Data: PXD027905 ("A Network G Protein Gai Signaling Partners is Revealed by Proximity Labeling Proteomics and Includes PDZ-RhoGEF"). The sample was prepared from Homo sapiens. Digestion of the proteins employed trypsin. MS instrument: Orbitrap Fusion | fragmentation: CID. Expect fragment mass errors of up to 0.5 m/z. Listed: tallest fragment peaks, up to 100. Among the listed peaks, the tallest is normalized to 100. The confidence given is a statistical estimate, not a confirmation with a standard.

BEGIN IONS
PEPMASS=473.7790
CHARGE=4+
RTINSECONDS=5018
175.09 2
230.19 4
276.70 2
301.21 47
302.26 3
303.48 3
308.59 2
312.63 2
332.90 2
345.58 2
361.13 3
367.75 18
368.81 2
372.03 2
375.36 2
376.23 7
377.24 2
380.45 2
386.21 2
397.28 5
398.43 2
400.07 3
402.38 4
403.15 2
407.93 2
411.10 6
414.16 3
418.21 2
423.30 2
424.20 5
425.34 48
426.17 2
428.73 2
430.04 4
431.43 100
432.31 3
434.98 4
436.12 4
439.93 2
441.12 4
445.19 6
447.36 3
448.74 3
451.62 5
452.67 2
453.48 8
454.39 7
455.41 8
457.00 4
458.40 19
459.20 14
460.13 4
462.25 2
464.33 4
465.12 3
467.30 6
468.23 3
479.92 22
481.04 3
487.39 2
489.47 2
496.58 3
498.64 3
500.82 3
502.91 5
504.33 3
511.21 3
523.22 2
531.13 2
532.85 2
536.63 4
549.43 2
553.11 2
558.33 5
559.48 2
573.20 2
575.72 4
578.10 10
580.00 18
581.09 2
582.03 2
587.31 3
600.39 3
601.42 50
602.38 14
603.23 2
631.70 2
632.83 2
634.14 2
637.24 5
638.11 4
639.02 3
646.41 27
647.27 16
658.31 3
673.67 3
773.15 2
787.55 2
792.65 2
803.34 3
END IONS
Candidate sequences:
- [+229.1629]-M[+15.9949]PEMSIK[+229.1629]PQK[+229.1629], more likely than not, 65%
- [+229.1629]-MPEM[+15.9949]SIK[+229.1629]PQK[+229.1629], less likely, 30%
The fragments leave the site open.
From protein: Neuroblast differentiation-associated protein AHNAK (AHNAK, Q09666)
Taxon: Homo sapiens
Precursor neutral mass: 1891.087 Da
Assigned peaks (top candidate): 376.23 -> y1, 504.33 -> y2, 601.42 -> y3, 301.21 -> y3++, 479.92 -> y4++, 580.00 -> y6++, 367.75 -> b4++, 646.41 -> b7++, 602.38 -> y3 isotope